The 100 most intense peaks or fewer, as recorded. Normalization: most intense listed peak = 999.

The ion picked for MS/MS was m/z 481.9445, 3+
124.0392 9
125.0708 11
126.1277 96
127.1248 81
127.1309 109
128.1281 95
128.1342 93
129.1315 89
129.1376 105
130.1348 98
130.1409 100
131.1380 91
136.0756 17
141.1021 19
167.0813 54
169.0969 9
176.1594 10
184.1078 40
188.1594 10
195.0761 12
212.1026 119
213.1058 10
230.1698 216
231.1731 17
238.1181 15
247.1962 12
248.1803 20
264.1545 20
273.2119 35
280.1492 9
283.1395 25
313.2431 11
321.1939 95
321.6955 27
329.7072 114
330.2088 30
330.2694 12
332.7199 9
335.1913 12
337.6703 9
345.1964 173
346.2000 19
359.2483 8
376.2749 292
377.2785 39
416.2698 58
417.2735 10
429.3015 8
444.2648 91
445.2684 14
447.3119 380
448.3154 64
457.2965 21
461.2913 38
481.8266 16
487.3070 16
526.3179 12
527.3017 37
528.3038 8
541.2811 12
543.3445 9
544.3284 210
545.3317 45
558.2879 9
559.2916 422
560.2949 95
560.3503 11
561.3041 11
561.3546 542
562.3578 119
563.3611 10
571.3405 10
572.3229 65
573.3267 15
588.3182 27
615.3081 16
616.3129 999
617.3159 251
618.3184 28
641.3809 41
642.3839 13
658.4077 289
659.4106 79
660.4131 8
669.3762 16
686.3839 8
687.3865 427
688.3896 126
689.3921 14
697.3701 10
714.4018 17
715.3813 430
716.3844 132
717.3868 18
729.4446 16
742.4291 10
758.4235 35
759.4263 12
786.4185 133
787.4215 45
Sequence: [TMT6plex]-DVDGVAPNAK[TMT6plex]
Assignment confidence: high, 99%
PTMs: a TMT 6/10/11-plex tag on the N-terminus and a TMT 6/10/11-plex tag on K10 | Molecular formula: C57[13C]8H108N14[15N]2O20 | Intensity explained: 92% | Organism: Drosophila melanogaster | Order not shown by the fragments: none
Peak assignments:
y1 376.2749
y2 447.3119
y3 561.3546
y4 658.4077
y4^2+ 329.7072
y5 729.4446
b1 345.1964
b2 444.2648
b3 559.2916
b4 616.3129
b5 715.3813
b6 786.4185
y1-17 359.2483
y2-18 429.3015
y3-18 543.3445
y3-17 544.3284
y4-17 641.3809
y4-17^2+ 321.1939
b3-18 541.2811
b5-18 697.3701
a2 416.2698
a4 588.3182
a5 687.3865
a6 758.4235
internal AP-28 141.1021
internal AP 169.0969
internal PN-28 184.1078
internal PN 212.1026
internal APN 283.1395
intact tag 230.1698
reporter 126.1277
reporter 127.1248
reporter 127.1309
reporter 128.1281
reporter 128.1342
reporter 129.1315
reporter 129.1376
reporter 130.1348
reporter 130.1409
reporter 131.1380
internal PN isotope 213.1058
intact tag isotope 231.1731
y4-17^2+ isotope 321.6955
y4^2+ isotope 330.2088
b1 isotope 346.2000
y1 isotope 377.2785
a2 isotope 417.2735
b2 isotope 445.2684
y2 isotope 448.3154
y3-17 isotope 545.3317
b3 isotope 560.2949
y3 isotope 562.3578
y3 2nd isotope 563.3611
b4 isotope 617.3159
b4 2nd isotope 618.3184
y4-17 isotope 642.3839
y4 isotope 659.4106
y4 2nd isotope 660.4131
a5 isotope 688.3896
a5 2nd isotope 689.3921
b5 isotope 716.3844
b5 2nd isotope 717.3868
a6 isotope 759.4263
b6 isotope 787.4215

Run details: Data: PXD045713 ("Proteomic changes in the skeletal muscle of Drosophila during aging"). Source organism: Drosophila melanogaster. Conditions of this sample: run type: fraction series; strain: w1118; material: thorax (skeletal muscle), male; mixed conditions: age 1 week and 8 weeks; fraction: 5. The proteins had been digested by trypsin. Tandem mass spectra were obtained on Orbitrap Fusion by means of HCD fragmentation.